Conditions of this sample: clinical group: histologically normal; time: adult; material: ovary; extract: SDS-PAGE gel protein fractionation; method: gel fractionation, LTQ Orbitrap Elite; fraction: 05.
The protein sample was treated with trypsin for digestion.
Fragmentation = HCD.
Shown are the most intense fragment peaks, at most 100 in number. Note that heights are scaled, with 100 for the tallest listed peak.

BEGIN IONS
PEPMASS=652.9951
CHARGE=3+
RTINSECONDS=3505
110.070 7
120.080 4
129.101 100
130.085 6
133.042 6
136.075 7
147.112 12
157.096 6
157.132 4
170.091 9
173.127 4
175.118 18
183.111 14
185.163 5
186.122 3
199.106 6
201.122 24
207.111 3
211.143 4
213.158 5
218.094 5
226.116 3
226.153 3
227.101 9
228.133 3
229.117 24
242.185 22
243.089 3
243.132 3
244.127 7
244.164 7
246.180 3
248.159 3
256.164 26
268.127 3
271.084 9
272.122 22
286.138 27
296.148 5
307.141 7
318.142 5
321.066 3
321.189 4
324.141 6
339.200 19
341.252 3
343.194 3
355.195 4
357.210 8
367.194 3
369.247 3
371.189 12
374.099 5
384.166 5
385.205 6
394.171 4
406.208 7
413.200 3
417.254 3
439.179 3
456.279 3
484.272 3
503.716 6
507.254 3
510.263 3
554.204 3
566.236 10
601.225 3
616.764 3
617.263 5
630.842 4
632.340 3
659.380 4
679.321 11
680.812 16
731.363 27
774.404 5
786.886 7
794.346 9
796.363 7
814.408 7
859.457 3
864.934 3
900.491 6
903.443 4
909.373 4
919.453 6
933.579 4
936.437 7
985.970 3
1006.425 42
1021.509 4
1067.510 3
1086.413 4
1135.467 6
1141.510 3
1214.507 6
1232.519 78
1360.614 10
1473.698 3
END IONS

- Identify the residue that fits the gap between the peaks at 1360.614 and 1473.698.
  The observed gap, 113.084, agrees with the residue mass of leucine or isoleucine (L/I), 113.084.

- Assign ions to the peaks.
  m/z 129.101: y1-H2O
m/z 130.085: y1-NH3
m/z 133.042: imm(C(cam))
m/z 147.112: y1
m/z 201.122: a2
m/z 229.117: b2
m/z 246.180: y2
m/z 256.164: int. GVV
m/z 268.127: b3-H2O
m/z 272.122: int. DGV
m/z 286.138: b3
m/z 341.252: int. VLK
m/z 355.195: int. KPE
m/z 357.210: a4
m/z 367.194: b4-H2O
m/z 369.247: int. GVVL
m/z 371.189: int. DGVV
m/z 385.205: b4
m/z 406.208: y3
m/z 439.179: int. PEPD
m/z 456.279: a5
m/z 484.272: b5
m/z 503.716: y8^2+
m/z 554.204: int. PEPDD
m/z 566.236: y4
m/z 601.225: int. PDDLC[+57.0215]
m/z 616.764: y10^2+
m/z 617.263: y10^2+ 13C
m/z 679.321: y5
m/z 680.812: y11^2+
m/z 786.886: y13^2+
m/z 794.346: y6
m/z 864.934: y15^2+
m/z 909.373: y7
m/z 1006.425: y8
m/z 1135.467: y9
m/z 1214.507: y10-H2O
m/z 1232.519: y10
m/z 1360.614: y11
m/z 1473.698: y12

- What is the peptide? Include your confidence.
  LDGVVLKPEPDDLC[+57.0215]C[+57.0215]VK [99%]

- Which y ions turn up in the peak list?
  y1, y2, y3, y4, y5, y6, y7, y8, y9, y10, y11, y12, y13 and y15.

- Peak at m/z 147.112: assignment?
  m/z 147.112 is labelled y1, which refers to the last residue (K), charge 1+.

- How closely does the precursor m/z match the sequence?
  Since the calculated m/z is 652.9972, the error works out to -3.1 ppm.

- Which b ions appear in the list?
  b2, b3, b4 and b5.